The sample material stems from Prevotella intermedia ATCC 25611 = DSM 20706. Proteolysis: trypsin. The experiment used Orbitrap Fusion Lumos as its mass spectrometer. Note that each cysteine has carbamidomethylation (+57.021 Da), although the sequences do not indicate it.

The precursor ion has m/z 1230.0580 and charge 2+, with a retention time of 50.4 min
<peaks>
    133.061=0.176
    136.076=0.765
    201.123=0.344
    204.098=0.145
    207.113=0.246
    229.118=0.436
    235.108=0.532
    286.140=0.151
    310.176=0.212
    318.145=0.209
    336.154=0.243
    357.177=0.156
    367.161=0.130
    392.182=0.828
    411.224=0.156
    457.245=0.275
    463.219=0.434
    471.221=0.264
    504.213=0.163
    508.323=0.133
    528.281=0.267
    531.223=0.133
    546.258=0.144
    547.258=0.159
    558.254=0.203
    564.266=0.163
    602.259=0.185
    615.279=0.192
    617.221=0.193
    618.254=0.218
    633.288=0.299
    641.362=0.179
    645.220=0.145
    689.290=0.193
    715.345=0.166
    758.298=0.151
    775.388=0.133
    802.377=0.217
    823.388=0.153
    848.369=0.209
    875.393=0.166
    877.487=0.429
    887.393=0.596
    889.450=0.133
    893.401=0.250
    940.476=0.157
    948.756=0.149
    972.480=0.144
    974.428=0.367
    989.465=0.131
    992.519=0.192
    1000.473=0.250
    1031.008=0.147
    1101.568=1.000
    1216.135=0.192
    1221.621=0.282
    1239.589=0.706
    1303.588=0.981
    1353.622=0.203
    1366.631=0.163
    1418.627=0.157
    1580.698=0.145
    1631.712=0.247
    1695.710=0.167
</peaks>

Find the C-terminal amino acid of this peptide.
K, lysine.

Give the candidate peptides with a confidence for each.
DIYATSIDYNPSDDM(ox)TLAFYK
Match probability: 90%

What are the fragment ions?
136.076 immonium Y, 201.123 a2+, 229.118 b2+, 310.176 y2+, 318.145 int(YAT-H2O), 336.154 int(YAT), 392.182 b3+, 457.245 y3+, 463.219 b4+, 528.281 y4+, 546.258 b5-H2O+, 564.266 b5+, 633.288 b6-H2O+, 641.362 y5+, 848.369 y14++, 889.450 y7+, 940.476 y8-CH4SO+, 1239.589 y11-CH4SO+, 1303.588 y11+, 1580.698 y13+, 1631.712 y14-CH4SO+, 1695.710 y14+

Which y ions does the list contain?
y2, y3, y4, y5, y7, y11, y13 and y14.